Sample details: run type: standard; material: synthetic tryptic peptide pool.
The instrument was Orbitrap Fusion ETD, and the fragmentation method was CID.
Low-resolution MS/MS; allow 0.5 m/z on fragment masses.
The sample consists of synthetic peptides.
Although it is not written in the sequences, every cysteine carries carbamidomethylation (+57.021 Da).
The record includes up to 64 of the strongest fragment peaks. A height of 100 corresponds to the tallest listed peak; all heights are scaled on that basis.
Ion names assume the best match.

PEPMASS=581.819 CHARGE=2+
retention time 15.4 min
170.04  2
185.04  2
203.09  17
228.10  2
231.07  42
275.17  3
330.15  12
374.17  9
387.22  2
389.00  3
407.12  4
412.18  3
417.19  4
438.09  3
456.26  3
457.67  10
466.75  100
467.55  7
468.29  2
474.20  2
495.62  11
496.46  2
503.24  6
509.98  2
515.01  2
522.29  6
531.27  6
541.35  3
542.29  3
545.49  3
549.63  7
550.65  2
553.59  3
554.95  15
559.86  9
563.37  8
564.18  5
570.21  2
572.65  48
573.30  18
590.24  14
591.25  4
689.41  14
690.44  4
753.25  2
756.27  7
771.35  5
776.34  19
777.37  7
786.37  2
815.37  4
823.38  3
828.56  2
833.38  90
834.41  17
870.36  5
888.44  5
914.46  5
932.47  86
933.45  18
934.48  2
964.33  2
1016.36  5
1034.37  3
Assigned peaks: 275.17 [y2], 374.17 [y3], 503.24 [y4], 590.24 [y5], 689.41 [y6], 776.34 [y7], 833.38 [y8], 417.19 [y8 2+], 932.47 [y9], 466.75 [y9 2+], 531.27 [y10 2+], 231.07 [b2], 330.15 [b3], 387.22 [b4], 474.20 [b5], 888.44 [b9], 1016.36 [b10], 815.37 [y8-H2O], 914.46 [y9-H2O], 457.67 [y9-H2O 2+], 771.35 [b8-H2O], 870.36 [b9-H2O], 203.09 [a2], 572.65 [parent-H2O 2+], 591.25 [y5 iso1], 690.44 [y6 iso1], 777.37 [y7 iso1], 834.41 [y8 iso1], 933.45 [y9 iso1]
Call: TEVGSVSEVKK
Certainty: 99%
Also possible: none found
Monoisotopic mass: 1161.6241 Da | Matched intensity: 78% | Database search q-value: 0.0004 | Peptide ends: one end was not made by the enzyme | Order not fixed by the main ion series: none